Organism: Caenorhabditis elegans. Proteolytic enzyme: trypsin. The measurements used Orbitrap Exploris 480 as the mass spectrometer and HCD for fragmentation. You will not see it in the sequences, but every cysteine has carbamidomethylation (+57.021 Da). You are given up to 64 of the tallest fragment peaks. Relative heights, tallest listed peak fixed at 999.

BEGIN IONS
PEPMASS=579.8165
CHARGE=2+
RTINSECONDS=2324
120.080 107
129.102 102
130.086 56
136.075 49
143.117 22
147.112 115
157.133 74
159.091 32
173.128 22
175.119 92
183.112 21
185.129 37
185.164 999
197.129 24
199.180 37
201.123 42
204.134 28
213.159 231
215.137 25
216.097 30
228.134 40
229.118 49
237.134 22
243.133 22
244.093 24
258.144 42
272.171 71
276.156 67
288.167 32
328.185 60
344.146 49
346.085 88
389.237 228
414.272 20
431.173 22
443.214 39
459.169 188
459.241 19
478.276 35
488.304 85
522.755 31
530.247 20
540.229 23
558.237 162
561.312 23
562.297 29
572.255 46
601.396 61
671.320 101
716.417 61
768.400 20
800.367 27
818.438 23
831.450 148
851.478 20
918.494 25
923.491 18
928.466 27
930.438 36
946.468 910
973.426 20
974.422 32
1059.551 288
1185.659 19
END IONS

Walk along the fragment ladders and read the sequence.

The uncharged mass of the precursor at m/z 579.8165 (2+) is 1157.618 Da.

y ladder as read from the C-terminus, with water plus a proton (19.018) as the base:
y1 147.112: +128.094 = K
y2 276.156: +129.044 = E
y3 389.237: +113.081 = L/I
y4 488.304: +99.067 = V
y6 716.417: +228.113 = perhaps D + L/I, or E + V, or M + P (order unknown)
y7 831.450: +115.033 = D
y8 946.468: +115.018 = D
y9 1059.551: +113.083 = L/I
From: last y ion; to: whole peptide (MH+); difference: 99.07 = V

b ladder, read from the N-terminal end, beginning with a proton (1.007):
b2 213.159: +212.152 = perhaps L/I + V (order unknown)
b3 328.185: +115.026 = D
b4 443.214: +115.029 = D
b5 558.237: +115.023 = D
b6 671.320: +113.083 = L/I

The peptide that matches is VLDDDLVLEK, with a calculated mass of 1157.618 Da. These steps cannot tell L from I.

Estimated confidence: very strong, 99%
Peak labels: y(1)-H2O = 129.102, y(1)-NH3 = 130.086, y(1) = 147.112, a(2) = 185.164, int. LD-CO = 201.123, b(2) = 213.159, int. LE-CO = 215.137, int. LD = 229.118, int. LE = 243.133, y(2)-H2O = 258.144, y(2) = 276.156, b(3) = 328.185, int. LDD = 344.146, int. DDD = 346.085, y(3) = 389.237, b(4) = 443.214, int. LDDD = 459.169, y(4) = 488.304, a(5) = 530.247, b(5)-H2O = 540.229, b(5) = 558.237, b(6) = 671.320, y(6) = 716.417, y(7) = 831.450, y(8)-H2O = 928.466, y(8) = 946.468, y(9) = 1059.551